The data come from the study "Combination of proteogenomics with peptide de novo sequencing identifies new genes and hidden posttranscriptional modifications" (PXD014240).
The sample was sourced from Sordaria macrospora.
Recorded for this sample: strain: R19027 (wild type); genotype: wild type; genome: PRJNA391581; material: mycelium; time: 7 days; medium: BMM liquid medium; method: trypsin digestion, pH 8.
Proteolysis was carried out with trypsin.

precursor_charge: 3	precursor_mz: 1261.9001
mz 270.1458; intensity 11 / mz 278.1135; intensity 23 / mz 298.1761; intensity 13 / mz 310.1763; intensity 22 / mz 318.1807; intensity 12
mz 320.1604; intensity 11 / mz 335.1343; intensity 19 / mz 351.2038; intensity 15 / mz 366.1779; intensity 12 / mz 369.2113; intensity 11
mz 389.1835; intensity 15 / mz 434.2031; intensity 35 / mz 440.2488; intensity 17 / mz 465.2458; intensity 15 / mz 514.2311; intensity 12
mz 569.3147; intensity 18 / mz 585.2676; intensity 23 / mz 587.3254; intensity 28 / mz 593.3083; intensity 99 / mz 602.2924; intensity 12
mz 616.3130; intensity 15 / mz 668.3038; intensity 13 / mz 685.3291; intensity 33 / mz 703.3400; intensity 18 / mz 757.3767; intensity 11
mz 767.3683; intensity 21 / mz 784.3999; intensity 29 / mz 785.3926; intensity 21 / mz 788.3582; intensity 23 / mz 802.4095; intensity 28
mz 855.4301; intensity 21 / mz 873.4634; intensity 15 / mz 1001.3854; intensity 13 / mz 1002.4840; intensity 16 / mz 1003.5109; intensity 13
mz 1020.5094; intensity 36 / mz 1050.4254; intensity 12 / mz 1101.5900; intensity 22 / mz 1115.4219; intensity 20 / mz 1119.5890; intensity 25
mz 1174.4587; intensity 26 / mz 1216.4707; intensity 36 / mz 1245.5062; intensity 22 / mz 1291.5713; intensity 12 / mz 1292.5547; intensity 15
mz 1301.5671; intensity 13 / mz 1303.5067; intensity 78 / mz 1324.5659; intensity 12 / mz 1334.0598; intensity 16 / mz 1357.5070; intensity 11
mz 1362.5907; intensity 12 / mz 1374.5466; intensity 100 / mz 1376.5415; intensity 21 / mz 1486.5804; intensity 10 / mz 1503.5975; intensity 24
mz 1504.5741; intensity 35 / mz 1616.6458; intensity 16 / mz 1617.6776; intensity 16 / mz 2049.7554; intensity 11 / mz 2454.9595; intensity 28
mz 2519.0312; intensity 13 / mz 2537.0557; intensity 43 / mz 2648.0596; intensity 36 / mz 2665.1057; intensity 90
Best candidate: VGYNPATVAFVPISGFNGDNM(ox)LEASTNC(gsh)PWYK 0.90
Mass error: +2.5 ppm; Bond coverage: 16 of 31; Source protein: Elongation factor 1-alpha (TEF, Q09069); Location: 180-211
What each peak is: [(1374.55, "y9"), (593.31, "y4"), (2665.11, "y21"), (1303.51, "y8"), (1216.47, "y7"), (2648.06, "y21-NH3"), (1020.51, "b10"), (434.20, "b4"), (685.33, "b7-H2O"), (784.40, "b8-H2O"), (802.41, "b8"), (2454.96, "y19"), (1119.59, "b11"), (1503.60, "y10"), (278.11, "internal-YN"), (585.27, "b6-NH3"), (310.18, "y2"), (855.43, "b9-H2O"), (1115.42, "y6"), (335.13, "internal-GYN"), (703.34, "b7"), (440.25, "internal-PATVA"), (616.31, "internal-PISGFN"), (1001.39, "y5"), (298.18, "internal-PIS"), (602.29, "b6"), (318.18, "internal-VAF"), (514.23, "b5-NH3"), (270.15, "internal-PAT"), (320.16, "b3"), (1357.51, "y9-NH3"), (369.21, "internal-PATV")]